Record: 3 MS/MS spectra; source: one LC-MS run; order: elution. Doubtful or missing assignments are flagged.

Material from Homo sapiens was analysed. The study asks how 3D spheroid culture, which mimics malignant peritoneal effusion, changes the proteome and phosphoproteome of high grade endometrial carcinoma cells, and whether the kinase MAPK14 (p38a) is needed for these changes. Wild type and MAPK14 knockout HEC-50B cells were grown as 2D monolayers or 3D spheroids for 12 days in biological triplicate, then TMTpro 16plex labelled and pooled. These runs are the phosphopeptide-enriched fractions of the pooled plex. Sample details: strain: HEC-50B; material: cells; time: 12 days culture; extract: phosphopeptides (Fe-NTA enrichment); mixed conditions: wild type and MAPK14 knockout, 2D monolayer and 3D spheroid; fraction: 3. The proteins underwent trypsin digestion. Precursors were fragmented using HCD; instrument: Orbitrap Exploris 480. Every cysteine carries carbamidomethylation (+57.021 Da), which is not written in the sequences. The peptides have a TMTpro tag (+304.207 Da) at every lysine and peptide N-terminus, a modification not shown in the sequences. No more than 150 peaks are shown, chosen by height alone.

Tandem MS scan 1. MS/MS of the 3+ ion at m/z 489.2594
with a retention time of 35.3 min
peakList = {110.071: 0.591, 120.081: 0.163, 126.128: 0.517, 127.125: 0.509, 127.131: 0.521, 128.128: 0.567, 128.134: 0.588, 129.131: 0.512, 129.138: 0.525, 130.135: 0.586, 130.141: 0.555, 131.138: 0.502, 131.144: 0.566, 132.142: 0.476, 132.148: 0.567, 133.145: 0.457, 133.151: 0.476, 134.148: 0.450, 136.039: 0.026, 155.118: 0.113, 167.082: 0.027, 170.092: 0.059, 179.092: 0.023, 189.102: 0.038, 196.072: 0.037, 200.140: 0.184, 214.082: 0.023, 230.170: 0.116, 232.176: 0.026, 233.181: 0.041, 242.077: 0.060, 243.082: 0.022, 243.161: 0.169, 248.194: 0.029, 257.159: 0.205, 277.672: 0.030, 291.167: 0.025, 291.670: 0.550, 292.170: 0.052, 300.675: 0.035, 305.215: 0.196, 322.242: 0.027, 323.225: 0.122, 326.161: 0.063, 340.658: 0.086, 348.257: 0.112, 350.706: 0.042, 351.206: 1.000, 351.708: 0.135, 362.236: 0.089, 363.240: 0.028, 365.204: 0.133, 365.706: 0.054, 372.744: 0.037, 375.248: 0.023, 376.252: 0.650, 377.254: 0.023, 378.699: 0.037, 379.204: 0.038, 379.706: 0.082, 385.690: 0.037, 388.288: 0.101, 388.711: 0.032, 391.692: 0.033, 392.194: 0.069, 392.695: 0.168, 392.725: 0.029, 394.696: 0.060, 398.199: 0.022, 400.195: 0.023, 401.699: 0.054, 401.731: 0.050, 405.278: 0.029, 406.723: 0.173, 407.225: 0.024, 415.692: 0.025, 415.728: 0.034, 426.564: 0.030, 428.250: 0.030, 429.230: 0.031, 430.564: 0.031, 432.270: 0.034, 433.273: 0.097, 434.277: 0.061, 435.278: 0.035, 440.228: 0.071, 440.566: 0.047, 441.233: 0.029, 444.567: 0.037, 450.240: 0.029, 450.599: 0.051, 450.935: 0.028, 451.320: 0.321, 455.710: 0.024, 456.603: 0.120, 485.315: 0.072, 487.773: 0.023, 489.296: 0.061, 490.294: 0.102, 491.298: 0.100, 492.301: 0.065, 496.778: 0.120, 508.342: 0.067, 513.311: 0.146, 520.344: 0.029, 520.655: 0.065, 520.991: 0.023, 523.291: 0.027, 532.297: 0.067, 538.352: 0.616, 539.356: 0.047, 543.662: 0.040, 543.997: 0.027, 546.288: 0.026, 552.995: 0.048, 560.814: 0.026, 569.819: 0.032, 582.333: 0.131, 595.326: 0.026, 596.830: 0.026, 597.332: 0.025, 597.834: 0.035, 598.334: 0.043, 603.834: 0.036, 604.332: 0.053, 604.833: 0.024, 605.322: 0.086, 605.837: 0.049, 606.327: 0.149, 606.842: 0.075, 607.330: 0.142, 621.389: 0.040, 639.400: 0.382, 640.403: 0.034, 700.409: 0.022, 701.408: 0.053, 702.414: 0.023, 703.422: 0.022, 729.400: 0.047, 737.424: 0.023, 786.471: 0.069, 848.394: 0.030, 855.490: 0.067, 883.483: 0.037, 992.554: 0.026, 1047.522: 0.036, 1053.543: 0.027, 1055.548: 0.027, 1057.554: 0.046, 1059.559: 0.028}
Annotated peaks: 376.25 -> b1, 538.35 -> y2, 110.07 -> imm(H), 128.13 -> reporter, 130.14 -> reporter, 132.15 -> reporter, 128.13 -> reporter, 131.14 -> reporter, 130.14 -> reporter, 291.67 -> b3-H3PO4²⁺, 129.14 -> reporter, 127.13 -> reporter, 126.13 -> reporter, 129.13 -> reporter, 127.13 -> reporter, 131.14 -> reporter, 132.14 -> reporter, 133.15 -> reporter, 133.15 -> reporter, 134.15 -> reporter, 639.40 -> y3, 451.32 -> y1, 257.16 -> b2²⁺, 305.22 -> intact tag, 120.08 -> imm(F), 513.31 -> b2, 365.20 -> b4-H3PO4²⁺, 582.33 -> b3-H3PO4, 456.60 -> p-H3PO4³⁺, 496.78 -> y6-H3PO4²⁺, 348.26 -> a1, 340.66 -> b3²⁺, 485.32 -> a2, 786.47 -> y4, 855.49 -> y5-H3PO4, 365.71 -> b4-H3PO4²⁺+i, 292.17 -> b3-H3PO4²⁺+i, 729.40 -> b4-H3PO4, 539.36 -> y2+i, 621.39 -> y3-H2O, 640.40 -> y3+i, 415.73 -> b5-H3PO4²⁺, 428.25 -> y5-H3PO4²⁺, 520.34 -> y2-H2O, 992.55 -> y6-H3PO4, 455.71 -> b5-H2O²⁺, 377.25 -> b1+i
Matches:
1) AHS[Phospho]FTSK [fairly confident, 90%]
Elemental formula: C50[13C]14H103N12[15N]4O20P; Matched intensity: 68%; Order not shown by the fragments: none

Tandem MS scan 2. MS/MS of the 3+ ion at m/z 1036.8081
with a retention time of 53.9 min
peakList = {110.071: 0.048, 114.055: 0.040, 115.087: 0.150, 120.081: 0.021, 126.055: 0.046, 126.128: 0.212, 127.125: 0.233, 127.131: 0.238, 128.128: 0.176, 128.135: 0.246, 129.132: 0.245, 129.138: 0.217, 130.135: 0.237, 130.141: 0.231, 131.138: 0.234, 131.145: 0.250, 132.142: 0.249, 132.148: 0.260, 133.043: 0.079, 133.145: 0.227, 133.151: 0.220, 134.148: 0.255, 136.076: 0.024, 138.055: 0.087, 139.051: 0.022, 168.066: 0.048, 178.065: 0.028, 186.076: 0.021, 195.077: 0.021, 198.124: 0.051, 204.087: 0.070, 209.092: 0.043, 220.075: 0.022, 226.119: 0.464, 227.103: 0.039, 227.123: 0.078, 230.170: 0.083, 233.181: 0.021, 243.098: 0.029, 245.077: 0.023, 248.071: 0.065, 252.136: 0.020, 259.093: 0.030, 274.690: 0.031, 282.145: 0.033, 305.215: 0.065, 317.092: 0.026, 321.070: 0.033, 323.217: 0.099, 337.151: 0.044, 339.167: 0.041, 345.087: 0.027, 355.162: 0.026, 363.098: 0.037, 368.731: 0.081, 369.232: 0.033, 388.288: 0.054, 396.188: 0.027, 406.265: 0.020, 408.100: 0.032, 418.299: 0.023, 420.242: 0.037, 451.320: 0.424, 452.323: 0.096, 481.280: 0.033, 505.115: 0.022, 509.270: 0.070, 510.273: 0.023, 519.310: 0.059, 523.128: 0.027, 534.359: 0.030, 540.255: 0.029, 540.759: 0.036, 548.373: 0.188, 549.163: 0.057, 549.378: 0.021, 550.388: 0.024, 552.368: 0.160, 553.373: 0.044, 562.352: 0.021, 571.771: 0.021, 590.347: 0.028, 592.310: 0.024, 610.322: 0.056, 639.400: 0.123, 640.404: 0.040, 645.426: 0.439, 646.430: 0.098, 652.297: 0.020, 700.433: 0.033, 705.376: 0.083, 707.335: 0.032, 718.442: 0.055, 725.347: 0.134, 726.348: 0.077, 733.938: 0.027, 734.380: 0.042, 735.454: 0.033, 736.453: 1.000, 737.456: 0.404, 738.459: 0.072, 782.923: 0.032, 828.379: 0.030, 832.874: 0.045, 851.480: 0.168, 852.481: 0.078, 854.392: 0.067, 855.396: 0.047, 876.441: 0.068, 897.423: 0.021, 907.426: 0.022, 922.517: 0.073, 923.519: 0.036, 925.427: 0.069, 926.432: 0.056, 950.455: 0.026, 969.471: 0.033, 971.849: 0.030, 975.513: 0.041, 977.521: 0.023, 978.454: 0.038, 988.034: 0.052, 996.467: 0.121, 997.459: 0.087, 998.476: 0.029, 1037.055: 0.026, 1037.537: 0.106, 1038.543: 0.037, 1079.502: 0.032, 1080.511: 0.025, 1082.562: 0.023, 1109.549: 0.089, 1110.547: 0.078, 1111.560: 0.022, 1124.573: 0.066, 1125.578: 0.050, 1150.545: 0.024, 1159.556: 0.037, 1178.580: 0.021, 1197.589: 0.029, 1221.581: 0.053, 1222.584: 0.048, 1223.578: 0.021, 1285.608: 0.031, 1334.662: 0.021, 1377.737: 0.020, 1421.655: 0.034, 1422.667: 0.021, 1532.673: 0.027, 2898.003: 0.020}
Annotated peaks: 645.43 -> y3, 451.32 -> y1, 132.15 -> reporter, 134.15 -> reporter, 131.15 -> reporter, 132.14 -> reporter, 128.14 -> reporter, 129.13 -> reporter, 127.13 -> reporter, 130.14 -> reporter, 131.14 -> reporter, 127.13 -> reporter, 130.14 -> reporter, 133.15 -> reporter, 133.15 -> reporter, 129.14 -> reporter, 126.13 -> reporter, 548.37 -> y2, 128.13 -> reporter, 323.22 -> y3²⁺, 646.43 -> y3+i, 452.32 -> y1+i, 705.38 -> b4, 876.44 -> b6, 305.22 -> intact tag, 519.31 -> b2, 975.51 -> b7, 1159.56 -> b9-H3PO4, 420.24 -> b1, 1421.66 -> b11-H3PO4, 274.69 -> y2²⁺, 590.35 -> b3, 562.35 -> a3, 1422.67 -> b11-H3PO4+i, 120.08 -> imm(F), 549.38 -> y2+i
Matches:
1) DVADGNVS[Phospho]DFDNEEEEQSVPPK [fairly confident, 90%]
2) DVADGNVSDFDNEEEEQS[Phospho]VPPK [doubtful, 10%]
The doubt is over which residue is modified.
Elemental formula: C116[13C]14H201N28[15N]4O53P; Matched intensity: 45%; Order not shown by the fragments: G5-N6, S8-V19

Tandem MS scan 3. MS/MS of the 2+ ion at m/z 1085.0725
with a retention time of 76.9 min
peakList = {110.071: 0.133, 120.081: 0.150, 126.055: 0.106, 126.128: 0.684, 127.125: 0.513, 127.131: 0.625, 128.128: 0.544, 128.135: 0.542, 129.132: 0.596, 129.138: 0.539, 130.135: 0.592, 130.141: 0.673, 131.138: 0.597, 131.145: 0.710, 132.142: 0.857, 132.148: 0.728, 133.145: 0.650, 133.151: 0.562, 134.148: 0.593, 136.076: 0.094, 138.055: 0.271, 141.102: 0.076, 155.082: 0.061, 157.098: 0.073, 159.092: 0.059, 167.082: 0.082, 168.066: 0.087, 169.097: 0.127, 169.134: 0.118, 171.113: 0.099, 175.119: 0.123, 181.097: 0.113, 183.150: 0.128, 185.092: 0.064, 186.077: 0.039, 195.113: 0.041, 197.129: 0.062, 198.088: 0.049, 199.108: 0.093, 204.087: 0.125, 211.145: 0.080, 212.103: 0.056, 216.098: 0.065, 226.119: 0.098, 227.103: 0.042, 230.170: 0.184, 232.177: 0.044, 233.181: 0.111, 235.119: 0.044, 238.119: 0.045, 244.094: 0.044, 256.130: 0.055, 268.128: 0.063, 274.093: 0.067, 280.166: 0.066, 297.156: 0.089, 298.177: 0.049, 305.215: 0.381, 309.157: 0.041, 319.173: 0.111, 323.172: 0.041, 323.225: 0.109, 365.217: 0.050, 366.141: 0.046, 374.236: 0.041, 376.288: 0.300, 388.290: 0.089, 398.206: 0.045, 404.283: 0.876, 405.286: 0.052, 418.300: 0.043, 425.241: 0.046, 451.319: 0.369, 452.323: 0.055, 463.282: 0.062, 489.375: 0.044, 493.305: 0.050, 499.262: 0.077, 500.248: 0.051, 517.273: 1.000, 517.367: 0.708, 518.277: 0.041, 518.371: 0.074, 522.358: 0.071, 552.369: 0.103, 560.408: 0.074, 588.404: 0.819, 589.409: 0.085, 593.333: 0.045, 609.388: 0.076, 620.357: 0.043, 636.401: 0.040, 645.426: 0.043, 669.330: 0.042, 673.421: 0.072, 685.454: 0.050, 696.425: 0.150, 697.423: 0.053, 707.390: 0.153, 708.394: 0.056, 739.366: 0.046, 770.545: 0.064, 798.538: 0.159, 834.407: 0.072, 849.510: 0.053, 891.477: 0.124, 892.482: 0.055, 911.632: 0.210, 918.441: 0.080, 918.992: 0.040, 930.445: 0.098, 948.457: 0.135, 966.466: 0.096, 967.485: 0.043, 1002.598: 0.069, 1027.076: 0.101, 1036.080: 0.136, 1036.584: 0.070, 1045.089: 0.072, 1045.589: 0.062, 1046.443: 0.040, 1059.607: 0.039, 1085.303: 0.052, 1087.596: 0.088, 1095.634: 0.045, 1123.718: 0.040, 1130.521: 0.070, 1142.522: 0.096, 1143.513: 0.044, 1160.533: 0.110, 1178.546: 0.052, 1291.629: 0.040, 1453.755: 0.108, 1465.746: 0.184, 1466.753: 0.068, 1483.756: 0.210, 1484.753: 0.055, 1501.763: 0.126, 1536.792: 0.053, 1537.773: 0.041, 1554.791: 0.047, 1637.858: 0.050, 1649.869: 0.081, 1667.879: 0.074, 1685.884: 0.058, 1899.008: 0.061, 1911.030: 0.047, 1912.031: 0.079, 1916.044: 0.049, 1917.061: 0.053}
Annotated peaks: 517.27 -> y5, 404.28 -> b1, 132.14 -> reporter, 588.40 -> b3, 132.15 -> reporter, 131.15 -> reporter, 517.37 -> b2, 126.13 -> reporter, 130.14 -> reporter, 133.15 -> reporter, 127.13 -> reporter, 131.14 -> reporter, 129.13 -> reporter, 134.15 -> reporter, 130.14 -> reporter, 133.15 -> reporter, 128.13 -> reporter, 128.14 -> reporter, 129.14 -> reporter, 127.13 -> reporter, 305.22 -> intact tag, 376.29 -> a1, 911.63 -> b6, 1483.76 -> y14-H3PO4, 798.54 -> b5, 120.08 -> imm(F), 1036.08 -> p-H3PO4²⁺, 948.46 -> y9-H3PO4, 183.15 -> internal-PI-CO, 169.10 -> internal-AP, 175.12 -> y1, 181.10 -> internal-PT-H2O, 319.17 -> y3, 1160.53 -> y11-H3PO4, 171.11 -> internal-PT-CO, 199.11 -> internal-PT, 589.41 -> b3+i, 211.15 -> internal-PI, 499.26 -> y5-H2O, 141.10 -> internal-AP-CO, 1667.88 -> y16-H3PO4, 560.41 -> a3, 518.37 -> b2+i, 834.41 -> y8-H3PO4, 1036.58 -> p-H3PO4²⁺+i, 770.55 -> a5, 256.13 -> internal-PTG, 1484.75 -> y14-H3PO4+i, 405.29 -> b1+i, 500.25 -> y5-NH3, 685.45 -> b4, 1554.79 -> y15-H3PO4, 238.12 -> internal-PTG-H2O, 489.38 -> a2, 518.28 -> y5+i
Matches:
1) VLAPILPDNFST[Phospho]PTGSR [leaning, 80%]
2) VLAPILPDNFS[Phospho]TPTGSR [doubtful, 15%]
The doubt is over which residue is modified.